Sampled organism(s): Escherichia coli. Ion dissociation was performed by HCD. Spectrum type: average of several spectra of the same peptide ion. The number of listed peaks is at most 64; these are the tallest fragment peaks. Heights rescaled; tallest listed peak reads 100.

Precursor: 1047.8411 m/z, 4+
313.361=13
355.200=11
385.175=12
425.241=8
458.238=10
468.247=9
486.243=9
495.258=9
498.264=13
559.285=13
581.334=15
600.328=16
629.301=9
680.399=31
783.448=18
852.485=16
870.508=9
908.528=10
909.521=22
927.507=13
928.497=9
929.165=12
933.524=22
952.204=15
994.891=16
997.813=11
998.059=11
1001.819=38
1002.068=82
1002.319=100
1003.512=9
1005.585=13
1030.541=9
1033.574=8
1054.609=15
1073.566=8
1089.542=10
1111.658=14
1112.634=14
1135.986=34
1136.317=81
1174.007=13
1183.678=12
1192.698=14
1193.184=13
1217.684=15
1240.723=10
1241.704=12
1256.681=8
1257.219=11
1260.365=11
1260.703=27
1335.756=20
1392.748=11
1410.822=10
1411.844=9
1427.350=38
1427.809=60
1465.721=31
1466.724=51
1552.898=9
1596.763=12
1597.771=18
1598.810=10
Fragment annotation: 458.238 y4 | 559.285 y5 | 870.508 y8 | 1112.634 y10 | 1240.723 y11 | 1410.822 y13 | 1552.898 y15 | 1054.609 y20^2+ | 1192.698 y22^2+ | 1256.681 y23^2+ | 1135.986 y31^3+ | 1260.365 y34^3+ | 1001.819 y36^4+ | 783.448 b7 | 1335.756 b12 | 852.485 y8-H2O | 1183.678 y22-H2O^2+ | 1260.703 b22-NH3^2+ | 355.200 internal PKE | 425.241 internal PIVD | 486.243 internal PKEM | 1002.068 y36^4+ iso1 | 1002.319 y36^4+ iso2 | 1136.317 y31^3+ iso1 | 1193.184 y22^2+ iso1 | 1411.844 y13 iso1
Rank 1: AIPKEMLPIVDKPMIQYIVDEIVAAGIKEIVLVTHSSK
ID confidence: fairly confident
Runners-up: none
Molecular formula: C192H323N45O54S2
Calculated monoisotopic mass: 4187.3353 Da
Bonds covered: 14 of 37
Residues whose order the peaks leave open: A1-I2, P3-K4, E5-L7, P8-K12, P13-I15, Y17-I18, V19-V23, G26-I27, E29-I30, V31-V33, H35-K38